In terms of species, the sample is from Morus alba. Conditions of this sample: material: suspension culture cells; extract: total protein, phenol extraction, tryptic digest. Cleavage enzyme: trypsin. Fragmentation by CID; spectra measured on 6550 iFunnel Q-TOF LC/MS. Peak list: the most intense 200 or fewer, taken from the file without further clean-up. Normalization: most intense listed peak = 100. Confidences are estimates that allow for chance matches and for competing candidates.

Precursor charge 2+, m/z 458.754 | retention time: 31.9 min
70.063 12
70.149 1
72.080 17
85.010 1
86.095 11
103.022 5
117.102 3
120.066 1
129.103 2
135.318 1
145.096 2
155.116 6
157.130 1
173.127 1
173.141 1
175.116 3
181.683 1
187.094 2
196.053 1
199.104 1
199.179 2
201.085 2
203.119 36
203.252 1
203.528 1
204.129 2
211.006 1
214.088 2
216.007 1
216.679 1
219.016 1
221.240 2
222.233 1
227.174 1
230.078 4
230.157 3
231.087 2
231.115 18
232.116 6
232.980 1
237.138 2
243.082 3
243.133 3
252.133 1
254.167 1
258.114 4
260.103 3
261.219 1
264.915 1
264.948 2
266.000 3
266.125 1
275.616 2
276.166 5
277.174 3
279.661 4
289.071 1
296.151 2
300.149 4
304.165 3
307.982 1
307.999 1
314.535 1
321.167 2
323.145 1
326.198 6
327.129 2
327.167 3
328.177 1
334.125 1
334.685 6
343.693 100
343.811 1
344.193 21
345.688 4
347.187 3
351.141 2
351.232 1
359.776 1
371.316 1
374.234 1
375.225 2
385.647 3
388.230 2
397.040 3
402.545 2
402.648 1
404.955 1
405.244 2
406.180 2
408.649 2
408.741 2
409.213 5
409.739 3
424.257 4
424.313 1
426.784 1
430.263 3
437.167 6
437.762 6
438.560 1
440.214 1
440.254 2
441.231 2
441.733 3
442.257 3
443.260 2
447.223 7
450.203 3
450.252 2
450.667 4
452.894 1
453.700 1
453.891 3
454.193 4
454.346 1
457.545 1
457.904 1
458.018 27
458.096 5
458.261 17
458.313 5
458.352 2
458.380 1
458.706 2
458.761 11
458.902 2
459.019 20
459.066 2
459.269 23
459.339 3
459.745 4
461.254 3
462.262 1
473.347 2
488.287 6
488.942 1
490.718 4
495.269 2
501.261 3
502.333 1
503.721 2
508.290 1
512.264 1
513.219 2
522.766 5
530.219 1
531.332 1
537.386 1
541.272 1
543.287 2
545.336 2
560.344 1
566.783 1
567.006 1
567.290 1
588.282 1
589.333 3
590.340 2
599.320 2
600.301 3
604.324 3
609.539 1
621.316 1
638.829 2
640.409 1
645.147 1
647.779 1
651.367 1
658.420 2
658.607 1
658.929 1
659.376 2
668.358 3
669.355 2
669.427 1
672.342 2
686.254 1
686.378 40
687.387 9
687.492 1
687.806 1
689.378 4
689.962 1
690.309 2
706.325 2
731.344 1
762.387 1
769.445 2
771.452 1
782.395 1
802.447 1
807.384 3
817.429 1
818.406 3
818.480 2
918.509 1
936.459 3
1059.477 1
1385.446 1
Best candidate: VMPTALER [fairly high]
Molecular formula: C39H69N11O12S; From protein: 3-cyanoalanine hydratase (L484_016314, W9RSK5); Precursor neutral mass: 915.493 Da; Stretches of unproven order: A5-L6
Ion assignments:
343.693 → y6^2
686.378 → y6
203.119 → a2
344.193 → y6^2 isotope
231.115 → b2
72.080 → imm(V)
70.063 → imm(P)
86.095 → imm(L/I)
687.387 → y6 isotope
488.287 → y4
334.685 → y6-H2O^2
232.116 → b2 isotope
409.213 → y7^2
243.133 → internal LE
589.333 → y5
668.358 → y6-H2O
175.116 → y1
304.165 → y2
590.340 → y5 isotope
817.429 → y7